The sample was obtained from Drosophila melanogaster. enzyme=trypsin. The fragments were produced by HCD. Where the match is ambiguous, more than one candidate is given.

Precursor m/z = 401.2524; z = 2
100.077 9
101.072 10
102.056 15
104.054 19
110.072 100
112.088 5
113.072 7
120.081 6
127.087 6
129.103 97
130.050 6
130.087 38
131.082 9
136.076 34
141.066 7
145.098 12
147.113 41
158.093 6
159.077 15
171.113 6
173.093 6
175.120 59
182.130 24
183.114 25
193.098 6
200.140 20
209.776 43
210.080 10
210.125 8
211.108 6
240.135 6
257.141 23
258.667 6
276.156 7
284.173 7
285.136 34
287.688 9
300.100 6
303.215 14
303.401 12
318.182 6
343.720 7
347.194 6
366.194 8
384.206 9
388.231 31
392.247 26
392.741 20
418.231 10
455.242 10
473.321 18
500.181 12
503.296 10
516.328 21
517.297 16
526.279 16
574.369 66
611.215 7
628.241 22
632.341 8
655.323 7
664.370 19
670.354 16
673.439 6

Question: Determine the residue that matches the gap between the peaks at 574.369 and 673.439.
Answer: The peaks are 99.070 apart, matching valine (V) with residue mass 99.068.

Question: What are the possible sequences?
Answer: QVTGLKR
Chance of being right: 98%

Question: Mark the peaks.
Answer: y1 = 175.120; y2 = 303.215; y4 = 473.321; y5 = 574.369; y5^2 = 287.688; y6 = 673.439; y1-NH3 = 158.093; b2-H2O = 210.125; b2-NH3 = 211.108; a1 = 101.072; a2 = 200.140; precursor-H2O^2 = 392.247; precursor-NH3^2 = 392.741; imm(R-NH3) = 112.088
Probably mixed in: HFVAAEK, charge 2, m/z 401.22; its peaks: y1 = 147.113; y2 = 276.156; b2 = 285.136; y3 = 347.194; b3 = 384.206; y4 = 418.231; b4 = 455.242; y5 = 517.297; b5 = 526.279; b6 = 655.323; y6 = 664.370